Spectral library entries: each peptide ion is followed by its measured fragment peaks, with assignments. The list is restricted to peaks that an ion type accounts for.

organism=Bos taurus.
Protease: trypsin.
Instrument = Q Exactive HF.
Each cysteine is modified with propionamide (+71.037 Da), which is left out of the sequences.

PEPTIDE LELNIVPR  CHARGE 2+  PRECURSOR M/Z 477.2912
m_z = 70.066 y = 177 label = imm P
m_z = 72.081 y = 75 label = imm V
m_z = 84.045 y = 138 label = imm E-H2O
m_z = 86.097 y = 999 label = imm L/I
m_z = 102.055 y = 44 label = imm E
m_z = 129.112 y = 21 label = imm R
m_z = 175.119 y = 42 label = y1
m_z = 197.129 y = 88 label = int VP
m_z = 215.139 y = 313 label = a2
m_z = 228.135 y = 67 label = int LN
m_z = 243.134 y = 322 label = b2
m_z = 272.171 y = 138 label = y2
m_z = 341.217 y = 24 label = int LNI
m_z = 371.240 y = 163 label = y3
m_z = 484.322 y = 117 label = y4
m_z = 581.340 y = 27 label = y5-NH3
m_z = 598.366 y = 225 label = y5
m_z = 711.452 y = 328 label = y6
ID confidence: very high, 99%